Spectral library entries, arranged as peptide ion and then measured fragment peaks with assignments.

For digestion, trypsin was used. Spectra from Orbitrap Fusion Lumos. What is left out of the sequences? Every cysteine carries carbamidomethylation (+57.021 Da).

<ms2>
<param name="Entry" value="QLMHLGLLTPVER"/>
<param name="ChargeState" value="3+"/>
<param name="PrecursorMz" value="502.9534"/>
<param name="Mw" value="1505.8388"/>
<mz>110.07 147.11 152.11 169.13 171.11 175.12 187.14 196.14 197.13 199.18 214.15 215.14 224.14 228.13 232.62 241.11 242.15 246.62 258.14 269.10 276.16 284.20 287.13 301.17 304.16 326.17 355.18 382.19 390.20 397.22 403.23 464.24 465.23 483.25 484.32 486.27 492.24 493.22 495.28 500.28 510.25 552.30 557.30 578.31 583.32 601.33 605.32 606.31 623.33 662.34 663.33 665.38 680.35 696.40 714.41 747.43 748.42 765.44 775.43 776.41 778.38 793.44 827.50 861.50 866.50 884.52 888.51 889.49 891.47 906.52 990.55 997.60 1134.66 1471.81</mz>
<y>39 11 11 47 14 91 12 14 45 36 30 23 20 10 14 11 12 13 14 26 23 11 27 23 57 10 15 23 13 10 112 20 38 41 12 18 60 90 13 999 19 13 69 28 13 245 19 59 23 195 202 13 68 41 110 101 78 44 114 199 75 125 30 10 26 103 31 60 16 33 30 36 16 55</y>
<annotation>"imm H" "" "" "int. PV-CO" "int. LG" "y(1)" "int. LT-CO" "" "int. PV" "" "a(2)" "int. LT" "b(2)-H2O" "" "" "" "b(2)" "b(4)-H2O^2" "" "" "" "int. LGL" "y(2)-NH3" "y(5)^2" "y(2)" "int. PVE" "b(3)-H2O" "int. LMH" "" "b(7)^2" "y(3)" "" "" "y(4)-NH3" "" "" "b(4)-H2O" "b(4)-NH3" "b(9)-H2O^2" "y(4)" "b(4)" "" "" "" "y(5)-H2O" "y(5)" "b(5)-H2O" "b(5)-NH3" "b(5)" "b(6)-H2O" "b(6)-NH3" "" "b(6)" "y(6)-H2O" "y(6)" "" "" "a(7)" "b(7)-H2O" "b(7)-NH3" "" "b(7)" "y(7)" "" "y(8)-H2O" "y(8)" "b(8)-H2O" "b(8)-NH3" "" "b(8)" "b(9)-NH3" "y(9)" "y(10)" ""</annotation>
</ms2>
How sure: firm

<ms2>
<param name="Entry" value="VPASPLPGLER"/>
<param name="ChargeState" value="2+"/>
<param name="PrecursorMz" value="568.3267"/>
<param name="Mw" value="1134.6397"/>
<mz>110.07 120.08 136.08 141.10 159.08 169.10 169.13 175.12 183.15 185.09 197.13 211.14 228.13 238.12 250.15 256.13 268.17 280.16 298.18 310.18 327.20 337.19 355.20 438.27 466.27 474.26 511.29 554.29 565.33 571.32 684.40 764.43 781.46 850.48 868.49 921.52 939.52 1018.57 1036.58 1099.63 1117.64 1135.65</mz>
<y>14 22 15 113 19 217 140 55 34 19 146 33 11 55 21 282 88 49 27 14 44 35 100 16 34 26 13 56 10 519 97 14 999 129 623 41 596 72 409 15 27 87</y>
<annotation>"" "" "" "int. PA-CO" "int. AS" "int. PA" "a(2)" "y(1)" "int. PL-CO" "int. SP" "b(2)" "int. PL" "" "int. PAS-H2O" "b(3)-H2O" "int. PAS" "b(3)" "int. SPL-H2O" "int. SPL" "" "a(4)" "b(4)-H2O" "b(4)" "" "int. PASPL" "y(4)" "" "y(5)-NH3" "" "y(5)" "y(6)" "y(7)-NH3" "y(7)" "y(8)-H2O" "y(8)" "y(9)-H2O" "y(9)" "y(10)-H2O" "y(10)" "" "" "parent"</annotation>
</ms2>
How sure: firm

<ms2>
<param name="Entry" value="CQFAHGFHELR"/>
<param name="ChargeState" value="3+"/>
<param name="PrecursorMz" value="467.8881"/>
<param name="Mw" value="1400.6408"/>
<mz>101.07 102.00 102.05 104.05 110.06 110.07 115.32 116.02 120.08 127.05 129.10 130.09 133.04 136.07 144.01 145.10 147.11 148.16 161.04 169.06 172.11 173.13 175.12 178.06 181.06 181.11 195.09 199.18 209.10 217.14 223.15 233.16 237.13 267.11 268.17 272.07 277.11 277.66 282.12 288.20 289.10 310.18 329.57 331.20 339.20 342.15 379.70 399.24 417.24 436.17 437.75 439.22 450.54 456.54 461.89 524.31 554.30 581.26 603.80 617.22 635.33 638.36 669.34 674.39 685.40 691.37 701.37 709.32 758.39 819.12 821.45 822.44 895.45 931.45 966.49 967.51 974.54 1113.56 1224.59</mz>
<y>31 50 31 104 60 706 27 111 282 36 196 115 298 102 57 40 202 41 59 341 57 39 161 402 72 46 105 130 111 202 76 81 59 70 49 89 76 222 51 347 120 88 48 126 56 64 91 45 260 71 122 56 54 92 78 84 319 85 50 47 48 84 45 83 102 287 215 97 999 56 83 74 980 146 261 56 59 234 369</y>
<annotation>"imm Q" "" "imm E" "" "" "imm H" "" "" "imm F" "" "" "" "a(1)" "" "" "" "" "" "" "" "" "" "y(1)" "" "" "int. AH-CO" "int. HG" "" "int. AH" "" "" "" "" "int. HE" "" "b(2)-NH3" "" "y(4)^2" "" "y(2)" "b(2)" "" "" "" "" "int. HGF" "y(6)^2" "" "y(3)" "b(3)" "" "" "" "" "parent-H2O^3" "" "y(4)" "" "" "" "" "" "" "" "" "" "y(5)" "" "y(6)" "" "" "" "y(7)" "" "y(8)" "" "" "y(9)" "y(10)-NH3"</annotation>
</ms2>
How sure: firm

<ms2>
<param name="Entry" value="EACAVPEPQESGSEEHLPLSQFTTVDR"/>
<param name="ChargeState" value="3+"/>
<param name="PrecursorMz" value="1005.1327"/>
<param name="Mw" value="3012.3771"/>
<mz>102.05 110.07 115.09 128.19 133.04 140.40 141.07 143.12 153.51 159.08 171.11 173.09 175.12 183.08 183.15 183.52 198.12 199.11 201.09 204.08 212.10 226.12 227.10 232.07 252.10 270.11 290.14 295.14 300.15 303.11 303.15 323.13 331.11 331.14 341.14 343.11 355.16 361.12 371.19 404.16 414.15 432.15 442.19 452.21 460.18 486.20 490.26 503.23 531.22 581.26 591.31 627.23 738.38 817.39 844.34 866.44 895.37 952.46 953.47 954.45 981.39 1066.50 1070.43 1072.51 1094.47 1111.51 1145.60 1146.58 1163.31 1163.60 1165.59 1179.49 1184.57 1207.49 1224.57 1276.70 1278.70 1292.59 1293.57 1320.56 1413.75 1542.80 1903.93 2239.06 2257.07 2465.16 2483.16</mz>
<y>21 29 15 11 112 13 14 17 11 20 13 26 150 35 14 12 14 52 33 56 24 78 67 124 40 41 29 53 39 51 23 134 33 64 127 342 99 217 17 21 107 214 20 21 22 24 29 36 46 17 36 20 59 25 39 42 22 28 86 26 121 53 20 17 169 23 29 36 29 999 65 23 23 104 20 200 29 32 24 116 107 63 21 90 637 76 477</y>
<annotation>"a(1)" "imm H" "" "" "imm C(cam)" "" "" "int. AV-CO" "" "" "int. AV" "a(2)" "y(1)" "b(2)-H2O" "" "" "int. PQ-CO" "int. PE-CO" "b(2)" "int. AC-CO" "" "int. PQ" "int. PE" "int. AC" "" "" "y(2)" "" "" "int. ACA" "" "" "" "int. CAV" "" "b(3)-H2O" "int. EPQ" "b(3)" "" "a(4)" "b(4)-H2O" "b(4)" "int. PQES" "int. PEPQ" "" "" "y(4)" "a(5)" "b(5)" "" "y(5)" "" "y(6)" "" "" "y(7)" "" "" "y(8)" "" "" "" "" "" "" "" "y(10)-H2O" "y(10)-NH3" "" "y(10)" "" "" "y(21)-H2O^2" "" "" "y(11)" "" "" "" "" "y(12)" "y(13)" "" "y(20)-H2O" "y(20)" "y(22)-H2O" "y(22)"</annotation>
</ms2>
How sure: firm

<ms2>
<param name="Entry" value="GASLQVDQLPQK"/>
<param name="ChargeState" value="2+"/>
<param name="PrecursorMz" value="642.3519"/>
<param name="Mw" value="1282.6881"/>
<mz>101.07 110.07 115.09 129.07 129.10 130.09 131.12 143.08 147.11 155.12 156.11 157.11 158.09 159.08 171.08 173.13 175.12 183.11 185.13 185.16 188.10 198.09 198.12 200.14 201.12 211.14 212.10 213.16 216.10 226.12 228.13 240.13 242.15 244.09 244.13 256.16 266.15 271.18 275.17 283.18 284.20 288.20 301.19 311.17 327.24 329.18 337.19 342.21 343.16 354.21 355.23 359.24 369.25 372.22 411.22 413.25 422.20 423.30 426.20 430.28 439.23 440.32 454.19 456.24 468.32 471.22 485.31 511.18 512.32 526.33 539.28 566.30 567.28 584.30 593.28 596.34 600.41 607.39 613.37 624.42 625.29 625.40 647.17 653.32 671.34 728.39 730.18 784.43 827.46 869.49 877.47 937.51 938.50 939.49 955.52 1057.47 1068.60 1155.63</mz>
<y>96 14 18 72 44 33 22 26 52 27 14 30 62 13 38 153 472 26 44 53 17 103 25 28 66 15 12 100 246 196 15 18 88 66 12 101 42 220 45 81 225 47 56 142 61 100 46 203 71 55 307 28 45 999 18 199 19 18 27 39 24 49 44 52 78 24 105 14 14 16 13 18 51 32 18 49 50 31 104 76 20 222 13 18 16 322 14 16 438 15 15 164 167 56 258 26 25 17</y>
<annotation>"a(2)" "" "" "b(2)" "y(1)-H2O" "y(1)-NH3" "" "" "y(1)" "" "" "" "" "int. AS" "" "int. SL-CO" "" "int. SL-H2O" "" "" "a(3)" "b(3)-H2O" "int. PQ-CO" "int. QV-CO" "int. SL" "int. LP" "" "" "b(3)" "int. PQ" "int. QV" "" "int. LQ" "int. DQ" "" "" "" "" "y(2)" "" "" "" "a(4)" "b(4)-H2O" "" "b(4)" "" "" "int. QVD" "y(3)-H2O" "" "" "" "y(3)" "" "" "" "" "" "" "b(5)-H2O" "" "" "int. LQVD" "" "int. QVDQ" "y(4)" "" "" "" "b(6)-NH3" "" "" "" "" "y(5)-NH3" "" "" "y(5)" "" "" "" "" "" "b(7)" "y(6)" "" "" "y(7)" "" "" "y(8)-H2O" "y(8)-NH3" "" "y(8)" "" "y(9)" "y(10)"</annotation>
</ms2>
How sure: firm

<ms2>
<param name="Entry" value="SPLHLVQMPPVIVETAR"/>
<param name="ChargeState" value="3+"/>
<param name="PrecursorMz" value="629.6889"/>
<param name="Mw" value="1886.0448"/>
<mz>101.07 104.05 110.07 116.07 120.08 126.05 129.10 136.08 147.11 157.10 158.09 167.12 169.13 171.11 175.12 185.09 185.16 187.11 195.11 197.13 213.16 215.10 228.13 228.17 251.15 258.14 271.18 276.15 294.18 298.18 310.21 325.19 328.19 330.18 343.20 347.20 350.22 359.16 379.27 407.24 409.28 415.75 432.16 435.23 444.25 453.75 454.24 458.23 460.28 472.24 476.25 478.27 520.32 530.31 531.36 548.32 557.32 560.36 567.31 573.36 575.31 585.33 613.37 619.39 647.39 656.36 664.42 672.43 688.40 688.41 747.45 757.42 757.43 775.44 785.41 787.46 793.41 807.43 830.49 840.50 862.49 867.49 872.50 874.48 878.48 884.52 888.47 906.48 913.50 931.51 964.54 969.55 981.57 986.52 1003.54 1026.58 1044.59 1068.62 1112.61 1199.66</mz>
<y>41 96 45 14 25 18 14 20 22 17 19 14 99 21 100 13 43 323 22 93 28 150 14 15 41 18 18 18 73 13 56 20 28 16 16 159 21 23 14 47 17 15 17 107 31 19 17 13 108 54 155 42 75 18 35 192 15 42 13 51 310 48 15 33 242 31 79 42 537 29 18 48 37 429 16 272 20 17 19 18 14 25 43 86 44 999 65 349 34 358 13 53 936 13 41 29 122 22 23 22</y>
<annotation>"imm Q" "imm M" "imm H" "" "" "" "" "" "" "a(2)" "y(1)-NH3" "int. PP-CO" "int. PV-CO" "" "y(1)" "b(2)" "int. LV-CO" "" "int. PP" "int. PV" "int. LV" "" "int. VQ" "" "int. LH" "" "" "" "int. PPV" "b(3)" "int. PVI" "" "" "y(3)-NH3" "" "y(3)" "int. HLV" "" "" "" "int. PVIV" "" "" "b(4)" "" "b(8)^2" "" "y(4)-H2O" "" "" "y(4)" "int. HLVQ" "a(5)" "b(5)-H2O" "" "b(5)" "" "int. PLHLV" "" "" "y(5)" "" "" "a(6)" "b(6)" "" "" "" "y(6)" "int. PLHLVQ" "a(7)" "" "b(7)-H2O" "b(7)" "" "y(7)" "" "" "" "" "" "y(8)-NH3" "" "" "a(8)" "y(8)" "b(8)-H2O" "b(8)" "" "" "y(9)-NH3" "" "y(9)" "b(9)-NH3" "b(9)" "" "" "" "y(10)" "b(11)"</annotation>
</ms2>
How sure: firm